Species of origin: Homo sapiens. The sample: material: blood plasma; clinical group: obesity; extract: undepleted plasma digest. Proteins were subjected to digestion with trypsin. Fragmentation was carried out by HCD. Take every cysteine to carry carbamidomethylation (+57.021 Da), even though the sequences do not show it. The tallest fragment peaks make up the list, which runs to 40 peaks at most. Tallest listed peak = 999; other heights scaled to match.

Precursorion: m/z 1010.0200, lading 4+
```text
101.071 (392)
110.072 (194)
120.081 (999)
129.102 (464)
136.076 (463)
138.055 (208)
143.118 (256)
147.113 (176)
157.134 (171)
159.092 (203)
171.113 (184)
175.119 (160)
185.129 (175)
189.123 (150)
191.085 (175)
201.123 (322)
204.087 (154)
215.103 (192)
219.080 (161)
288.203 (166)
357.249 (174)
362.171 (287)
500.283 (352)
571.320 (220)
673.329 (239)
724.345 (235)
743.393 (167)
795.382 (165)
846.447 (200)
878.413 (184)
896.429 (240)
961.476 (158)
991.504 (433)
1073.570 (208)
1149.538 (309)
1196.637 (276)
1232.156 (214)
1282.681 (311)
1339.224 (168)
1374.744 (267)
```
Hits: {"SMQGGLVGNDETVALTAFVTIALHHGLAVFQDEGAEPLK as its M+1 isotope": 0.85}
Modifications: none | Molecular formula: C179H283N47O57S | Order not fixed by the main ion series: S1-M2, Q3-V7, G8-V13, F18-V19, T20-D32, E33-E36, P37-L38
Marked peaks:
- 147.113: y1
- 357.249: y3
- 743.393: y7
- 1073.570: y20++
- 1196.637: y22++
- 1232.156: y23++
- 1282.681: y24++
- 1339.224: y25++
- 1374.744: y26++
- 219.080: b2
- 673.329: b7
- 129.102: y1-H2O
- 191.085: a2
- 101.071: imm(Q)
- 110.072: imm(H)
- 120.081: imm(F)